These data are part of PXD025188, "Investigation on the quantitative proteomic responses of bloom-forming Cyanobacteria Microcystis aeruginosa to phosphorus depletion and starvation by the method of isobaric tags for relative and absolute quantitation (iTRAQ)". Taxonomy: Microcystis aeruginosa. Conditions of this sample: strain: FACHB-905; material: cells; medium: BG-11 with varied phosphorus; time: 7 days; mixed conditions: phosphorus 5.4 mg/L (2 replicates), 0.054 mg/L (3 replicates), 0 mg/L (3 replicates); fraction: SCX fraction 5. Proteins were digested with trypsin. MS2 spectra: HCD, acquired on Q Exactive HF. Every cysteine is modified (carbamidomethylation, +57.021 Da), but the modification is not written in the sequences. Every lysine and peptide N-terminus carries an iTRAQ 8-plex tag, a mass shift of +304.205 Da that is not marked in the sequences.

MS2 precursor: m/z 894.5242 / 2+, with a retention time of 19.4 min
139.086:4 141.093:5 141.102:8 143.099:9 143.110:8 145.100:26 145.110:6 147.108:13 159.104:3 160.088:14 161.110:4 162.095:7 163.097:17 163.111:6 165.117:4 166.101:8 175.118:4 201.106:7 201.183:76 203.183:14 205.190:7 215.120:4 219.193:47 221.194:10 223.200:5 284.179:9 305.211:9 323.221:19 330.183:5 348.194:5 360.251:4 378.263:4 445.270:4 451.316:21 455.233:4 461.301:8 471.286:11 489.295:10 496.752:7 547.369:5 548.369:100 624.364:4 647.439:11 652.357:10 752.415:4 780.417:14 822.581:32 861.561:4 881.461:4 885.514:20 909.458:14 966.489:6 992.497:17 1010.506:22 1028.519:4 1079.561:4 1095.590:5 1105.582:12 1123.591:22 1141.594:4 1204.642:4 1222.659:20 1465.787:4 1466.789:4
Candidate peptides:
#1 TTYQETIVPK (0.90)
PTMs: only the fixed ones
Monoisotopic mass: 1787.0290 Da
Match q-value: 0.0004
Measured neutral mass: 1787.034 Da
Assignments: {"y1": 451.316, "y2": 548.369, "y3": 647.439, "y5": 861.561, "b6": 1028.519, "b7": 1141.594, "b2-H2O": 489.295, "b3-H2O": 652.357, "b4-H2O": 780.417, "b5-H2O": 909.458, "b6-H2O": 1010.506, "b7-H2O": 1123.591, "b8-H2O": 1222.659, "a1": 378.263, "parent-H2O^2+": 885.514, "intact tag": 305.211}